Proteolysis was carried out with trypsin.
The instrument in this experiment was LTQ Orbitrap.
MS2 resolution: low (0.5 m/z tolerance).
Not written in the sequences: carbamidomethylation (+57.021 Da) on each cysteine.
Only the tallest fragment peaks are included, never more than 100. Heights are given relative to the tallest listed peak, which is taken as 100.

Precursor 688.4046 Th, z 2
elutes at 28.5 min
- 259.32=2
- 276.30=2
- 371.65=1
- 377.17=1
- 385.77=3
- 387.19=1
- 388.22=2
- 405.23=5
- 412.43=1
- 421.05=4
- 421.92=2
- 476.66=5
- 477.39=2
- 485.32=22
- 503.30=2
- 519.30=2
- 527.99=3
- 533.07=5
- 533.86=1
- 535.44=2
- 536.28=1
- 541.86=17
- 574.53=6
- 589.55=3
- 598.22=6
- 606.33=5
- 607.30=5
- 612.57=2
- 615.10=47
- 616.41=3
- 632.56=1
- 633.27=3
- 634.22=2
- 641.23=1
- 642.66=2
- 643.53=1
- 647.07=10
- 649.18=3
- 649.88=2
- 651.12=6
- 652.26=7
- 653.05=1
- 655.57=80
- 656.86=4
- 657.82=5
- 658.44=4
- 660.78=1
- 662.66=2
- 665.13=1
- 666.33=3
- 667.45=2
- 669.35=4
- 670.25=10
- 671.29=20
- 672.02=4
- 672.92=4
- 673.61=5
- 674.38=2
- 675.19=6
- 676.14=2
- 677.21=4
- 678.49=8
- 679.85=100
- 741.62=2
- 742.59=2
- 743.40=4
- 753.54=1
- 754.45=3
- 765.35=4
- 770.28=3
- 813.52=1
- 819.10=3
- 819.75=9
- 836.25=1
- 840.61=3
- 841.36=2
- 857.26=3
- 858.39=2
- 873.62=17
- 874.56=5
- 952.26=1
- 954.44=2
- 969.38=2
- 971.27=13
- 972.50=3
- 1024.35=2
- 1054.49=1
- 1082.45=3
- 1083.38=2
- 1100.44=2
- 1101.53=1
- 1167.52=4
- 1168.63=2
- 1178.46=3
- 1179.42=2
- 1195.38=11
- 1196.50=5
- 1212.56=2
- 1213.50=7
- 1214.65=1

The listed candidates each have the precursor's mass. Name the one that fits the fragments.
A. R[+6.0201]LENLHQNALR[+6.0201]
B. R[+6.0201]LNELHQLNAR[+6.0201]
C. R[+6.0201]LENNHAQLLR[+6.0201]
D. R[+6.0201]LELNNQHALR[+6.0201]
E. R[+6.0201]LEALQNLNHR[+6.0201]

(C)

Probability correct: 99%
Marked peaks: 388.22 [b3-17] | 405.23 [b3] | 485.32 [b8^2] | 519.30 [b4] | 541.86 [b9^2 or y9-18^2] | 606.33 [y5] | 615.10 [b5-18] | 633.27 [b5] | 743.40 [y6] | 770.28 [b6] | 841.36 [b7] | 857.26 [y7] | 858.39 [y7 M+1] | 969.38 [b8] | 971.27 [y8] | 1100.44 [y9] | 1101.53 [y9 M+1] | 1178.46 [b10-17] | 1179.42 [b10-17 M+1] | 1195.38 [b10] | 1213.50 [y10] | 1214.65 [y10 M+1]